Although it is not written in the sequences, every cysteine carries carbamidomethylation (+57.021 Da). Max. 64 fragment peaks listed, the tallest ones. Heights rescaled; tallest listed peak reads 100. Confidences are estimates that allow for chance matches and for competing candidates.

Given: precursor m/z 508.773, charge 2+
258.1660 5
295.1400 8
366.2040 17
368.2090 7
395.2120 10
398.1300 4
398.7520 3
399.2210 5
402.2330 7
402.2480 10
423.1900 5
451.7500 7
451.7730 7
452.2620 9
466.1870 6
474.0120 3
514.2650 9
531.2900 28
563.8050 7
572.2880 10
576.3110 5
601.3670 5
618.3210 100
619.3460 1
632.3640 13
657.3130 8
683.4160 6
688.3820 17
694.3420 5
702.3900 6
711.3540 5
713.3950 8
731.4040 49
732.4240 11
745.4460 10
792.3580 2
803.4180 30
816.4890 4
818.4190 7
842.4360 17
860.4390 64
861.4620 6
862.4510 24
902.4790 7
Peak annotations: y6 at 618.3210, y7 at 731.4040, y7^2 at 366.2040, y8 at 860.4390, b4 at 399.2210, b8 at 713.3950, b9 at 842.4360
Proposed sequence: VGELIGGSQ[Deamidated]R
Probability correct: 60%

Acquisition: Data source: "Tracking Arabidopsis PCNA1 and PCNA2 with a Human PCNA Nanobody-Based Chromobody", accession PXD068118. Sample from Arabidopsis thaliana. The study tests whether a human PCNA nanobody-based chromobody can track the two Arabidopsis PCNA isoforms, and whether AtPCNA1 and AtPCNA2 form a complex. Flower buds from plants expressing PCNA1-TagRFP and from wild-type Col-0 controls were cross-linked and immunoprecipitated with RFP-Trap beads, and the co-purified proteins were identified by mass spectrometry. Buds cross-linked with formaldehyde, nuclear extract sonicated, RFP-Trap magnetic agarose immunoprecipitation, Laemmli elution, methanol precipitation, DTT/iodoacetamide, trypsin digestion; nanoElute 2 with Aurora 25 cm C18 column, 70-min gradient, timsTOF Pro 2 DDA. Sample details: material: flower buds; treatment: pull-down with RFP-Trap; extract: formaldehyde cross-linked RFP-Trap immunoprecipitate. Cleavage enzyme: trypsin. The peptides were measured on timsTOF Pro 2.